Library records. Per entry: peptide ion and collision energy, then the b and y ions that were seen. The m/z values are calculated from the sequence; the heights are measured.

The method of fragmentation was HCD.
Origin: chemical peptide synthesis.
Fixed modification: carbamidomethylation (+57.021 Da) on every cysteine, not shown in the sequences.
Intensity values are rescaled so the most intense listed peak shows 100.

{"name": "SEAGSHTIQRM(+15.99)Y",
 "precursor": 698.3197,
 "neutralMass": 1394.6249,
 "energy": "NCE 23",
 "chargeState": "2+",
 "peak_mz": [217.082, 288.119, 329.117, 345.140, 432.173, 482.737, 485.218, 526.253, 534.265, 554.764, 569.231, 590.282, 607.783, 613.276, 654.804, 670.279, 726.360, 783.363, 827.408, 911.422, 964.467, 1051.499, 1067.523, 1108.520, 1179.557],
 "h": [9, 3, 5, 2, 6, 14, 19, 11, 9, 26, 18, 100, 41, 28, 4, 16, 16, 21, 30, 10, 15, 4, 3, 4, 6],
 "assignment": ["b2", "b3", "y2", "b4", "b5", "y7++", "y3", "y8++", "b10++", "y9++", "b6", "y10++", "b11++", "y4", "y11++", "b7", "y5", "b8", "y6", "b9", "y7", "y8", "b10", "y9", "y10"]}

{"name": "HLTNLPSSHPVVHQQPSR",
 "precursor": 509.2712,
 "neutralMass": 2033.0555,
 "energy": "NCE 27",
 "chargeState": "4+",
 "peak_mz": [175.119, 180.106, 251.150, 262.151, 290.166, 308.164, 338.692, 349.861, 352.198, 359.204, 376.694, 395.548, 424.558, 426.228, 466.241, 473.921, 475.762, 485.920, 487.262, 494.254, 516.607, 523.615, 524.288, 559.294, 561.629, 579.325, 592.315, 592.818, 595.311, 615.321, 633.006, 636.334, 641.849, 679.850, 710.378, 728.376, 752.380, 763.410, 774.408, 784.918, 841.940, 850.442, 851.448, 950.517, 987.501, 1047.569],
 "h": [3, 1, 41, 1, 3, 6, 3, 3, 3, 34, 7, 6, 3, 7, 33, 5, 1, 44, 14, 14, 13, 5, 92, 12, 3, 37, 5, 15, 23, 16, 9, 9, 16, 21, 16, 100, 9, 3, 1, 6, 4, 10, 11, 1, 2, 12],
 "assignment": ["y1", "y3++", "b2", "y2", "b5++", "y5++", "b6++", "y9+++", "b3", "y3", "y6++", "y10+++", "y11+++", "y7++", "b4", "b13+++", "y8++", "y13+++", "y4", "b9++", "b14+++", "y14+++", "y9++", "b15+++", "y15+++", "b5", "b11++", "y10++", "y16+++", "y5", "y17+++", "y11++", "b12++", "y12++", "b13++", "y13++", "y6", "b7", "b14++", "y14++", "y15++", "b8", "y7", "y8", "b9", "y9"]}

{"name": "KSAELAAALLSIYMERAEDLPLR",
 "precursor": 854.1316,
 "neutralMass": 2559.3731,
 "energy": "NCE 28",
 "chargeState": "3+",
 "peak_mz": [175.119, 216.134, 287.171, 288.203, 385.256, 416.214, 485.277, 498.340, 529.298, 600.335, 671.372, 742.409, 796.909, 853.451, 855.493, 909.993, 945.511, 981.030, 1016.548, 1032.027, 1073.090, 1137.612, 1173.130, 1216.646],
 "h": [23, 10, 9, 10, 7, 9, 8, 100, 19, 21, 12, 11, 18, 80, 10, 26, 45, 60, 97, 55, 42, 23, 45, 70],
 "assignment": ["y1", "b2", "b3", "y2", "y3", "b4", "y8++", "y4", "b5", "b6", "b7", "y6", "y13++", "y14++", "b9", "y15++", "y16++", "y17++", "y18++", "b19++", "y19++", "y20++", "y21++", "y22++"]}

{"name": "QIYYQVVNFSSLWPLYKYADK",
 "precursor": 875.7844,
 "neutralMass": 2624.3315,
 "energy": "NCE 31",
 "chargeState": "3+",
 "peak_mz": [147.113, 242.150, 262.140, 333.177, 405.213, 496.240, 499.271, 568.277, 592.311, 624.335, 692.369, 696.335, 735.885, 787.398, 795.404, 809.419, 866.441, 894.472, 900.483, 915.975, 965.509, 997.535, 1008.515, 1029.538, 1111.070, 1183.615, 1192.602, 1296.699, 1383.731, 1470.763, 1617.831, 1731.874, 1830.943],
 "h": [7, 30, 5, 9, 11, 15, 18, 4, 7, 14, 4, 5, 3, 17, 7, 4, 11, 6, 7, 17, 12, 100, 3, 10, 5, 35, 11, 8, 11, 12, 5, 7, 3],
 "assignment": ["y1", "b2", "y2", "y3", "b3", "y4", "y8++", "b4", "y9++", "y5", "y11++", "b5", "y12++", "y6", "b6", "y13++", "y14++", "b7", "y7", "y15++", "y16++", "y8", "b8", "y17++", "y18++", "y9", "y19++", "y10", "y11", "y12", "y13", "y14", "y15"]}

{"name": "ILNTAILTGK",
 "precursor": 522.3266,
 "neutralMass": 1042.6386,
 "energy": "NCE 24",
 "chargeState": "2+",
 "peak_mz": [147.113, 204.134, 227.175, 305.182, 341.218, 409.243, 418.266, 442.266, 465.785, 531.350, 602.387, 626.387, 703.435, 739.471, 817.478, 840.519, 930.562],
 "h": [1, 3, 46, 6, 8, 3, 6, 4, 5, 11, 14, 2, 17, 1, 100, 1, 16],
 "assignment": ["y1", "y2", "b2", "y3", "b3", "y8++", "y4", "b4", "y9++", "y5", "y6", "b6", "y7", "b7", "y8", "b8", "y9"]}

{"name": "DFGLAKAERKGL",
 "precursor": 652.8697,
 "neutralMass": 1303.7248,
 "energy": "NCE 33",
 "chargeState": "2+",
 "peak_mz": [132.102, 189.123, 263.103, 317.218, 320.124, 401.251, 433.208, 436.769, 473.319, 493.311, 494.764, 504.245, 521.822, 558.812, 587.322, 595.356, 602.362, 673.399, 703.377, 801.494, 832.420, 872.531, 985.615, 988.521, 1042.637],
 "h": [10, 1, 32, 7, 100, 9, 17, 24, 12, 15, 2, 8, 51, 11, 10, 62, 14, 64, 4, 54, 2, 72, 6, 2, 18],
 "assignment": ["y1", "y2", "b2", "y3", "b3", "y7++", "b4", "y8++", "y4", "y9++", "b9++", "b5", "y10++", "b10++", "b11++", "y11++", "y5", "y6", "b7", "y7", "b8", "y8", "y9", "b9", "y10"]}

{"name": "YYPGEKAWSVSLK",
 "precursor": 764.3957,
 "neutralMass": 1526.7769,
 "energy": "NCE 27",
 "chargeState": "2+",
 "peak_mz": [147.113, 260.197, 327.134, 347.229, 524.295, 533.329, 552.806, 601.332, 682.864, 719.409, 790.446, 918.541, 1047.583, 1104.605, 1181.563, 1201.658, 1268.595],
 "h": [2, 1, 4, 2, 1, 1, 1, 100, 5, 3, 3, 3, 1, 2, 1, 18, 1],
 "assignment": ["y1", "y2", "b2", "y3", "y9++", "y5", "y10++", "y11++", "y12++", "y6", "y7", "y8", "y9", "y10", "b10", "y11", "b11"]}

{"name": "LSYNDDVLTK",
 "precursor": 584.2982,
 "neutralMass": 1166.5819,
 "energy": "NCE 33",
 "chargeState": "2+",
 "peak_mz": [147.113, 201.123, 248.160, 361.245, 460.313, 478.230, 484.240, 527.756, 575.340, 593.257, 690.367, 708.284, 804.410, 807.352, 967.473, 1054.505],
 "h": [16, 48, 34, 35, 20, 2, 13, 2, 18, 2, 34, 2, 93, 3, 100, 97],
 "assignment": ["y1", "b2", "y2", "y3", "y4", "b4", "y8++", "y9++", "y5", "b5", "y6", "b6", "y7", "b7", "y8", "y9"]}

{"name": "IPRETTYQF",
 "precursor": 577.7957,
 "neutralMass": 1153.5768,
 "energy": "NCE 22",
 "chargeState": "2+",
 "peak_mz": [166.086, 211.144, 294.145, 367.245, 431.227, 457.208, 495.256, 496.288, 521.254, 558.256, 597.336, 659.304, 698.383, 788.346, 861.446, 944.447, 989.505, 1041.500],
 "h": [23, 1, 27, 2, 6, 5, 100, 1, 12, 1, 6, 1, 20, 1, 62, 2, 33, 9],
 "assignment": ["y1", "b2", "y2", "b3", "b7++", "y3", "b8++", "b4", "y8++", "y4", "b5", "y5", "b6", "y6", "b7", "y7", "b8", "y8"]}

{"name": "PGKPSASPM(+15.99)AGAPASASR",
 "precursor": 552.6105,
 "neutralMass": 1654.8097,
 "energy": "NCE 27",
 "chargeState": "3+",
 "peak_mz": [283.176, 294.659, 330.177, 361.695, 420.220, 435.213, 467.724, 470.731, 491.257, 499.242, 516.251, 534.761, 538.298, 559.767, 588.310, 625.330, 659.347, 716.369, 779.886, 787.406, 934.441, 1068.514],
 "h": [16, 42, 6, 8, 4, 19, 3, 11, 4, 21, 51, 34, 4, 5, 100, 22, 7, 29, 5, 19, 6, 11],
 "assignment": ["b3", "y6++", "y7++", "b8++", "y4", "b9++", "y10++", "b10++", "y5", "b11++", "y11++", "b12++", "b6", "y12++", "y6", "b7", "y7", "y8", "y17++", "y9", "y10", "b12"]}

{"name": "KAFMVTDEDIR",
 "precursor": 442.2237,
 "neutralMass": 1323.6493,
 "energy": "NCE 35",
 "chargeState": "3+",
 "peak_mz": [175.119, 200.139, 288.203, 347.208, 403.230, 478.248, 532.273, 577.317, 647.299, 748.347, 793.391, 847.416],
 "h": [44, 3, 100, 12, 16, 36, 25, 17, 34, 25, 1, 2],
 "assignment": ["y1", "b2", "y2", "b3", "y3", "b4", "y4", "b5", "y5", "y6", "b7", "y7"]}

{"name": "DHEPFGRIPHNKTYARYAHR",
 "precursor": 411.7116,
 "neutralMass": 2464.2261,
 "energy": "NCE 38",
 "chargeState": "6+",
 "peak_mz": [156.593, 175.119, 253.093, 312.178, 351.693, 382.136, 383.215, 387.212, 396.197, 420.193, 427.227, 468.744, 472.913, 479.188, 505.264, 519.267, 525.262, 546.278, 583.315, 640.336, 708.866, 757.392],
 "h": [3, 86, 100, 14, 4, 39, 14, 23, 2, 20, 3, 27, 6, 4, 3, 36, 3, 20, 14, 16, 3, 11],
 "assignment": ["y2++", "y1", "b2", "y2", "y5++", "b3", "y3", "y6++", "b10+++", "b7++", "y10+++", "y7++", "y11+++", "b4", "y12+++", "y8++", "b9++", "y4", "y9++", "y10++", "y11++", "y12++"]}

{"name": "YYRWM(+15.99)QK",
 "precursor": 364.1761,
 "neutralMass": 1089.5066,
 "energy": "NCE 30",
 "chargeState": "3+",
 "peak_mz": [147.113, 275.171, 382.697, 422.207, 464.229, 483.235, 608.286],
 "h": [78, 8, 33, 12, 100, 5, 11],
 "assignment": ["y1", "y2", "y5++", "y3", "y6++", "b3", "y4"]}